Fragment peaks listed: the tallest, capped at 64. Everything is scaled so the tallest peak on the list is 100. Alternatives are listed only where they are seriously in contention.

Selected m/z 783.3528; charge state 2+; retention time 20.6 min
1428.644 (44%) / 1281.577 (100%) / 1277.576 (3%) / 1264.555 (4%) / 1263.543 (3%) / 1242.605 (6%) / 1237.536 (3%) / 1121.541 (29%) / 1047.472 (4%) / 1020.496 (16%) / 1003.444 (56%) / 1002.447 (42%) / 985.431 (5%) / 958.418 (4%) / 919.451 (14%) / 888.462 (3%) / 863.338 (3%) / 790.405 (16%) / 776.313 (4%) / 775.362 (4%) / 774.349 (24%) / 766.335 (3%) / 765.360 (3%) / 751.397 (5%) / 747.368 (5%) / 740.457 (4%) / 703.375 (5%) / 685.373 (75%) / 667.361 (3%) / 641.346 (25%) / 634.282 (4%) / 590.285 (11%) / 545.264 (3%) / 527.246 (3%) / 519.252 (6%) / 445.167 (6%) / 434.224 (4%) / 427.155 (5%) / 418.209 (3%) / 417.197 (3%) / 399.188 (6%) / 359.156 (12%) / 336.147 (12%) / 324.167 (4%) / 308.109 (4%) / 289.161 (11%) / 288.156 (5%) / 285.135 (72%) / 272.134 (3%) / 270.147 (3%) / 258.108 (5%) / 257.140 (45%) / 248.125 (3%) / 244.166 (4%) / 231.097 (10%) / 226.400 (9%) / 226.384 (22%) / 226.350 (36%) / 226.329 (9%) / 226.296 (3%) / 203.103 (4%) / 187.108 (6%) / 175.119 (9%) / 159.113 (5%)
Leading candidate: HFC[+57.0215]TTESIATENR
Estimated probability: 0.99
Monoisotopic mass: 1564.6940 Da | Matched intensity: 61% | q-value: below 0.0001 | Source protein: Microtubule-associated serine/threonine-protein kinase 4 (MAST4, O15021) | Observed mass: 1564.691 Da | Residues the ladder does not order: none
Fragment assignments: 1281.58 = y(11); 685.37 = y(6)-H2O; 285.14 = b(2); 257.14 = a(2); 1428.64 = y(12); 1121.54 = y(10); 774.35 = prec-H2O++; 790.41 = y(7); 1020.50 = y(9); 919.45 = y(8); 289.16 = y(2); 590.29 = y(5); 231.10 = internal-TE; 175.12 = y(1); 519.25 = y(4); 445.17 = b(3); 703.38 = y(6); 427.16 = b(3)-H2O; 776.31 = b(6); 308.11 = internal-FC[+57.0215]; 1264.56 = y(11)-NH3; 958.42 = b(8)-H2O; 1047.47 = b(9); 203.10 = internal-TT; 418.21 = y(3); 863.34 = b(7); 272.13 = y(2)-NH3

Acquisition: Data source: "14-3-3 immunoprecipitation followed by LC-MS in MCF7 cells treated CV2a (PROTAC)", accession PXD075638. Organism(s): Homo sapiens. The study tests whether a molecular glue-based PROTAC (CV2a), linking a 14-3-3/ERα stabilizer to a VHL ligand, stabilizes the 14-3-3/ERα complex in cells. MCF7 cells were treated with vehicle (DMSO) or 10 µM CV2a for 6 or 24 h, and endogenous 14-3-3 was immunoprecipitated and its interactors were profiled by label-free LC-MS/MS. Sample conditions: strain: MCF7; material: cells; extract: pan-14-3-3 immunoprecipitation. The enzyme used for digestion was trypsin. Run on Orbitrap Exploris 480, fragmented with HCD.